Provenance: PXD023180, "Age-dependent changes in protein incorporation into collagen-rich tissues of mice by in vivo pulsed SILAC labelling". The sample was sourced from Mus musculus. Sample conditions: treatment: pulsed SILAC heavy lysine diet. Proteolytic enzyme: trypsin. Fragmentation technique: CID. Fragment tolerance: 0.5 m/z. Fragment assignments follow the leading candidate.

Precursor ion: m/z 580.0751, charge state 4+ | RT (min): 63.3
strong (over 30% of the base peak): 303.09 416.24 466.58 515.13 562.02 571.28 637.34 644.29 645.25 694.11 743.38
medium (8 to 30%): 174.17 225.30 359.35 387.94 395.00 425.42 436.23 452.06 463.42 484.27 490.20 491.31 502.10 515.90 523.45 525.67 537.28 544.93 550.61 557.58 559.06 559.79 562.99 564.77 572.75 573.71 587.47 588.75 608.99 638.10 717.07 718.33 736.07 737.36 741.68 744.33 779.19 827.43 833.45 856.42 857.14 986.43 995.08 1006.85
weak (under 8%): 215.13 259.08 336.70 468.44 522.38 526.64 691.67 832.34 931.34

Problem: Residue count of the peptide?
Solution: Residue count: 22.

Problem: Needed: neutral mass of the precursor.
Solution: Multiplying (m/z − 1.00728) by 4 gives a neutral mass of 2316.271 Da.

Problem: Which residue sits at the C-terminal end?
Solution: That is lysine (K).

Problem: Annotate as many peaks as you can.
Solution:
436.23: y_4
694.11: y_13++
743.38: y_14++
832.34: b_8
931.34: b_9
466.58: b_9++
573.71: b_11++
827.43: b_16++
359.35: b_7++ or b_4-NH3
637.34: y_12++ or b_13++

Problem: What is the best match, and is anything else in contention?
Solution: LK[Label:13C(6)]GADPEDVITGAFK[Label:13C(6)]VLDPEGK[Label:13C(6)]
Confidence: 0.99

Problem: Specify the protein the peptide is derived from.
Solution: Myosin regulatory light chain 11 (Myl11, P97457), residues 91 to 112 (shared; other genes: 1).

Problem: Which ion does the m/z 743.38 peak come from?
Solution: Ion: y_14++. m/z: 743.38. Corresponds to the last 14 residues (VITGAFKVLDPEGK), charge 2+.

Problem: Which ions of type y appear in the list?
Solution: y4, y13 and y14.